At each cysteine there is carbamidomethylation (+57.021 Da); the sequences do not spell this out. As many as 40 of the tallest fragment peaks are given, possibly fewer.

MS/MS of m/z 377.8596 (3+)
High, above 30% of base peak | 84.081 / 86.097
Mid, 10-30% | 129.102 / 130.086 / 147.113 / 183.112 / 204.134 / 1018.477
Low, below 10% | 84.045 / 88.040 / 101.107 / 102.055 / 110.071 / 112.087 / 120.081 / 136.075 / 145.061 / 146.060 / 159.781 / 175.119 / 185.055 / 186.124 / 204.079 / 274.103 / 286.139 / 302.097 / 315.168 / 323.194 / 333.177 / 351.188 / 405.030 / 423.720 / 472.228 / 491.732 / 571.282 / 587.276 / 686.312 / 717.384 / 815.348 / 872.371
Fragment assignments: nothing assigned
Proposed peptide: unassigned
Precursor neutral mass: 1130.557 Da

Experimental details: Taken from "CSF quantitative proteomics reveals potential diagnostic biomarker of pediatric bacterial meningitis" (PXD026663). The biological source of the sample is Homo sapiens. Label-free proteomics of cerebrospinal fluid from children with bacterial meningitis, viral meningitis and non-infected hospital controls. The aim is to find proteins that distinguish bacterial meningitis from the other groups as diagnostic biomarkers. Sample details: material: cerebrospinal fluid. The protease used was trypsin. The instrument was Q Exactive. Note that fragments of known charge are reported as if singly charged.